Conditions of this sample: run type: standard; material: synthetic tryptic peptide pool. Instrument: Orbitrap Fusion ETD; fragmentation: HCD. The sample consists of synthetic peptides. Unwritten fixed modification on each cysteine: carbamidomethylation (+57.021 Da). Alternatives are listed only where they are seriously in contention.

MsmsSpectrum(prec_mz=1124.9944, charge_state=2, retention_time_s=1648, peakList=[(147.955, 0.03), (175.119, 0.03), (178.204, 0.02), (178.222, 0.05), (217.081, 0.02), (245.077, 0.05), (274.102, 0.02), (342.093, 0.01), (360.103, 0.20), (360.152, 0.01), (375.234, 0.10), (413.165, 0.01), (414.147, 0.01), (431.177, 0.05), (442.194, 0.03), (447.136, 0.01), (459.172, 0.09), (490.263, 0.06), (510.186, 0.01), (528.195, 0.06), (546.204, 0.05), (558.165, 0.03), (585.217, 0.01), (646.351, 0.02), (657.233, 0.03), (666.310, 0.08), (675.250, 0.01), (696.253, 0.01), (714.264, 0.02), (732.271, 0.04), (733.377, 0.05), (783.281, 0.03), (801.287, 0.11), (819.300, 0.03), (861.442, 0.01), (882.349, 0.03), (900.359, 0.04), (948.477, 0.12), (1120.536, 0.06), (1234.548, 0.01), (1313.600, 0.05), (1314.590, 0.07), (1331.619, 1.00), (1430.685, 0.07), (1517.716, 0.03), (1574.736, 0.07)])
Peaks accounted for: 1331.62 y(13), 360.10 b(3), 948.48 y(9), 801.29 b(8)-H2O, 375.23 y(3), 459.17 b(4), 666.31 y(13) 2+, 1574.74 y(16), 1314.59 y(13)-NH3, 1430.69 y(14), 528.20 b(5)-H2O, 490.26 y(4), 733.38 y(7), 245.08 b(2), 431.18 a(4), 1313.60 y(13)-H2O, 546.20 b(5), 900.36 b(9)-H2O, 732.27 b(7), 657.23 b(6)-H2O, 175.12 y(1), 819.30 b(8), 1517.72 y(15), 217.08 a(2), 646.35 y(6), 274.10 int SEG, 714.26 b(7)-H2O, 342.09 b(3)-H2O, 861.44 y(8), 675.25 b(6), 360.15 int SQSG
Top candidate: DEDVSEGSVPNGDSQSGVDSLR (very high)
Monoisotopic mass: 2247.9727 Da
Precursor error: +0.7 ppm
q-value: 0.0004